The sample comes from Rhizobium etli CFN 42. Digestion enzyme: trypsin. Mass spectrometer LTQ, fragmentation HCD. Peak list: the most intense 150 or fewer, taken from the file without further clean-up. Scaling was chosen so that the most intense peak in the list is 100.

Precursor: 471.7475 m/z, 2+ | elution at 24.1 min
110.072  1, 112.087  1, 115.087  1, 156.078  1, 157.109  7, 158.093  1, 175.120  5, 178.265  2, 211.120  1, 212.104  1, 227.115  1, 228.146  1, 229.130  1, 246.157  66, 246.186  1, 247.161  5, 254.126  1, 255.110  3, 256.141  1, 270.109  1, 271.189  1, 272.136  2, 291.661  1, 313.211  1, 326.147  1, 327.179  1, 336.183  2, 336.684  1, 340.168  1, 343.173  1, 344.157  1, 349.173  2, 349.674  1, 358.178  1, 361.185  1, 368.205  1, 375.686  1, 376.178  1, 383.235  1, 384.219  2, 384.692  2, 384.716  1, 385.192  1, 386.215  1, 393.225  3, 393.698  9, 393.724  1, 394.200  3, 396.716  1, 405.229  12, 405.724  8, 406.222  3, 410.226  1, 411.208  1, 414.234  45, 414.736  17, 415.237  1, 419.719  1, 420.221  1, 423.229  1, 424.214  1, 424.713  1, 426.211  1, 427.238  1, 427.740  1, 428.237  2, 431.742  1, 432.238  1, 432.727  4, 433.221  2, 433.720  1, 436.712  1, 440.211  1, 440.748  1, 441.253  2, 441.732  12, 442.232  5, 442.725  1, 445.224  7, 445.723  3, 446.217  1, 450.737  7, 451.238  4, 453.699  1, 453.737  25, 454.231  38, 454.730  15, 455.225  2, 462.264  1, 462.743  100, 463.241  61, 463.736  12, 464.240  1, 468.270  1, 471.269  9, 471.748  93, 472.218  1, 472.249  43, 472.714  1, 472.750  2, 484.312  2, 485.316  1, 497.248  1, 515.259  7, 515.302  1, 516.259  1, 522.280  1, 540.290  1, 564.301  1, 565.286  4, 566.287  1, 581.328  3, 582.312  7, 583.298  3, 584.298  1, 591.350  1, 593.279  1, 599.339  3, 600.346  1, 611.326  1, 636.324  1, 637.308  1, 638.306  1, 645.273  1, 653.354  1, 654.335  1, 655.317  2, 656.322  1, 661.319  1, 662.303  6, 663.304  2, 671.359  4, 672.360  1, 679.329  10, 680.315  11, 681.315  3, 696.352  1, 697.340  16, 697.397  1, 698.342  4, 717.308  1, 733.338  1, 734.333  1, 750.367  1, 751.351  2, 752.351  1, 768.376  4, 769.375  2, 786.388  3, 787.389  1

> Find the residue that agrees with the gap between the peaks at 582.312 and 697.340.
The distance between the peaks is 115.028, which fits the residue mass of aspartate (D), 115.027.

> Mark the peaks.
y1 (175.120), y2 (246.157), y3 (361.185), y5 (515.259), y6 (671.359), y6(2+) (336.183), y7(2+) (414.234), b2 (272.136), b3 (428.237), b5 (582.312), b5(2+) (291.661), b6 (697.340), b6(2+) (349.173), b7 (768.376), b7(2+) (384.692), y1-H2O (157.109), y1-NH3 (158.093), y2-H2O (228.146), y2-NH3 (229.130), y3-H2O (343.173), y3-NH3 (344.157), y5-H2O (497.248), y6-H2O (653.354), y6-NH3 (654.335), y6-H2O(2+) (327.179), y7-H2O(2+) (405.229), y7-NH3(2+) (405.724), b2-H2O (254.126), b2-NH3 (255.110), b3-H2O (410.226), b3-NH3 (411.208), b5-H2O (564.301), b5-NH3 (565.286), b6-H2O (679.329), b6-NH3 (680.315), b6-H2O(2+) (340.168), b7-H2O (750.367), b7-NH3 (751.351), b7-H2O(2+) (375.686), b7-NH3(2+) (376.178), precursor-H2O(2+) (462.743), precursor(2+) (471.748), internal PGD (270.109), internal RR (313.211), internal RPGD (426.211), immonium R-NH3 (112.087), y2 13C (247.161), y6(2+) 13C (336.684), b6(2+) 13C (349.674), b7(2+) 13C (385.192), y7-NH3(2+) 13C (406.222), y7(2+) 13C (414.736), y7(2+) 13C2 (415.237), precursor-H2O(2+) 13C (463.241), precursor(2+) 13C (472.249), precursor(2+) 13C2 (472.750), y5 13C (516.259), b5-NH3 13C (566.287), y6 13C (672.360), b6-NH3 13C (681.315), b6 13C (698.342), b7-NH3 13C (752.351), b7 13C (769.375)

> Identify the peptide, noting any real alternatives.
DRRPGDAR, probability 99%

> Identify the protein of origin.
GTPase Der (der, Q2K5L2), residues 39 to 46.

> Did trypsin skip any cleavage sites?
1 missed: after R2.